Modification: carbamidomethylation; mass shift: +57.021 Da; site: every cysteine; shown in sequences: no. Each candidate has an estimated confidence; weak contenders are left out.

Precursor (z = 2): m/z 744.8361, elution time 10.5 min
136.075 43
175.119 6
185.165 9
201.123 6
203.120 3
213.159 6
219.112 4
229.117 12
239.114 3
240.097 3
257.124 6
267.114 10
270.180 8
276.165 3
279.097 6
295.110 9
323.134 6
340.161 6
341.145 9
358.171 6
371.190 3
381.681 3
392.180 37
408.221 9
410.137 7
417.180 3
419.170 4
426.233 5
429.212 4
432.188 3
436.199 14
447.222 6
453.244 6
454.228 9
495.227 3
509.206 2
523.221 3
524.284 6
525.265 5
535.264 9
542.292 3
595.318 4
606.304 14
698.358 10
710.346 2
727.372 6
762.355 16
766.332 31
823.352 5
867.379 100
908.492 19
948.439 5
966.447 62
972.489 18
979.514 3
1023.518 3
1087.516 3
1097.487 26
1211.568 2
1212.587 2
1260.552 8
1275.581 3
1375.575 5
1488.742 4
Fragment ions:
175.12,y1 +R
276.17,y2 +T
436.20,y3 +C
535.26,y4 +V
606.30,y5 +A
766.33,y6 +C
867.38,y7 +T
966.45,y8 +V
1097.49,y9 +M
1260.55,y10 +Y
1375.58,y11 +D
229.12,b2 +LD
392.18,b3 +Y
523.22,b4 +M
419.17,y3-NH3
948.44,y8-H2O
201.12,a2
495.23,a4
267.11,internal-YM-CO
279.10,internal-DY
295.11,internal-YM
410.14,internal-DYM
432.19,internal-VTCA
509.21,internal-DYMV
136.08,Imm-Y
Leading candidate: LDYMVTCAVCTR
Match confidence: 99%
Modified residues: only the fixed ones | Chemical formula: C61H101N17O20S3 | Monoisotopic mass: 1487.6571 Da | Error: +0.4 ppm | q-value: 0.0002 | Residues whose order the peaks leave open: none

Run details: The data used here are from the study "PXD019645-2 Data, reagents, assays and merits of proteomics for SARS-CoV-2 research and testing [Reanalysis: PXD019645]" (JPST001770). The enzyme used for digestion was trypsin. Data were collected on Orbitrap Fusion Lumos.